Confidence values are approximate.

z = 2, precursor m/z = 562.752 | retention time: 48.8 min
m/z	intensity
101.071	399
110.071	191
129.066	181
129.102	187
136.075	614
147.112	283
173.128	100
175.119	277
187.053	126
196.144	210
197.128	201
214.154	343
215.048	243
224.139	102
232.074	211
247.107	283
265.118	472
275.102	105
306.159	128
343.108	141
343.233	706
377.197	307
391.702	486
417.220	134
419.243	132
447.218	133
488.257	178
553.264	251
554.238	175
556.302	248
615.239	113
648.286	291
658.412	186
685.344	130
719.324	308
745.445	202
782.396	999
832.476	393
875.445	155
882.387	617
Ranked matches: {"C(+39.99)AQPEHIMR": "75%"}
Measured neutral mass: 1123.489 Da
Annotated peaks:
mz,ion
782.396,y6
391.702,y6++
101.071,Q immonium
175.119,y1
556.302,y4
215.048,b2
110.071,H immonium
554.238,parent-NH3++
343.108,b3
447.218,y7-NH3++
419.243,y3
685.344,y5
306.159,y2
187.053,a2

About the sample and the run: Enzyme: trypsin. Mass spectrometer: Orbitrap Exploris 480. Fragmentation method: HCD.